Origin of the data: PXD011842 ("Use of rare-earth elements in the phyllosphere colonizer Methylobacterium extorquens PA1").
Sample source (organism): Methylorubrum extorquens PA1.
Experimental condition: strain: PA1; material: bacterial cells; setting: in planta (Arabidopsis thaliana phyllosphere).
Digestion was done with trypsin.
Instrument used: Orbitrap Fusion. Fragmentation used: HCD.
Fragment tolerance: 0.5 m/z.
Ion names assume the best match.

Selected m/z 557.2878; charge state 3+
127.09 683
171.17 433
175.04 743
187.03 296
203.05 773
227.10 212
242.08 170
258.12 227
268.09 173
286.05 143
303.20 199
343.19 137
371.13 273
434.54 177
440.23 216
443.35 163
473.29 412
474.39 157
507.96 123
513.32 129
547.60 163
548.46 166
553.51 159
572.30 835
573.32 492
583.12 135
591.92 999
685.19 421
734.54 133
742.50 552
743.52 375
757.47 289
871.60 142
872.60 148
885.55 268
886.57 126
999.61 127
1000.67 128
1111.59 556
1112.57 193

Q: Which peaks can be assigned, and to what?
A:
- 175.04: y1 +R
- 303.20: y2 +Q
- 440.23: y3 +H
- 757.47: y6 +GFI
- 885.55: y7 +Q
- 443.35: y7²⁺
- 507.96: y8²⁺ +E
- 1111.59: y9 +P
- 591.92: y10²⁺ +A
- 685.19: y12²⁺ +SV
- 734.54: y13²⁺ +V
- 203.05: b2 +AM
- 371.13: b4-H2O or y9³⁺
- 886.57: y7 13C
- 1112.57: y9 13C

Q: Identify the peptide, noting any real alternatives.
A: AMVSVAPEQGFIHQR
Estimated probability: 99%

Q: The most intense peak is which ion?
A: The ion y10²⁺ accounts for m/z 591.92: the last 10 residues (APEQGFIHQR), charge 2+.

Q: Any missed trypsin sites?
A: No.

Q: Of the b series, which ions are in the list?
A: b2.

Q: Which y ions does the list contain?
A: y1, y2, y3, y6, y7, y8, y9, y10, y12 and y13.